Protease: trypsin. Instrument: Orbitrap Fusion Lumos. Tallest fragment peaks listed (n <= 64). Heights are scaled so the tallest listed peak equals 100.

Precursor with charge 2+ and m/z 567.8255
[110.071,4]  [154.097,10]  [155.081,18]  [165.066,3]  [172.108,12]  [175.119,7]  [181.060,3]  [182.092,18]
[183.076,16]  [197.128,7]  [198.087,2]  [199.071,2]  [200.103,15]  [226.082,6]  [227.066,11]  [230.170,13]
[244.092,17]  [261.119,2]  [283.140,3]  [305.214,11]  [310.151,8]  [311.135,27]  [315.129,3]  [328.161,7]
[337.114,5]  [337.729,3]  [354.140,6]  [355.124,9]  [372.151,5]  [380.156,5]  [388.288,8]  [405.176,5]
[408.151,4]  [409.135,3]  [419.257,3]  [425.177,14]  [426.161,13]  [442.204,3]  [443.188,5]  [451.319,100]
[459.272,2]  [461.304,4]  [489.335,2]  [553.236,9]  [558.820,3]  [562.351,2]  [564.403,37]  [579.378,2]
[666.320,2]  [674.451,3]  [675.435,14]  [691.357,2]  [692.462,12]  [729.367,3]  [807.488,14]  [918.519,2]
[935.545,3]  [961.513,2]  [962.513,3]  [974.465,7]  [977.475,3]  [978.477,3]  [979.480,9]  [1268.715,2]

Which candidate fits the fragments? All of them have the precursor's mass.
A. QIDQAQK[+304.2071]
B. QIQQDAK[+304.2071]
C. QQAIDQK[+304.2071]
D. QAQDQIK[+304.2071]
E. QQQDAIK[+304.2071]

Answer: D
Match counts for b and y ions: 2 for A, 1 for B, 4 for C, 8 for D and 2 for E.

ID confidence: firm, 99%
Peak labels:
ion	m/z
y1 +K[+304.2071]	451.319
y2 +I	564.403
y3 +Q	692.462
y4 +D	807.488
y5 +Q	935.545
b2 +QA	200.103
b3 +Q	328.161
b4 +D	443.188
y3-H2O	674.451
y3-NH3	675.435
y5-NH3	918.519
y5-H2O^2	459.272
b2-H2O	182.092
b2-NH3	183.076
b3-H2O	310.151
b3-NH3	311.135
b4-H2O	425.177
b4-NH3	426.161
b5-H2O	553.236
b6-H2O	666.320
a2	172.108
parent-H2O^2	558.820
int. QD	244.092
int. AQD	315.129
int. QDQ	372.151
cleaved tag	305.214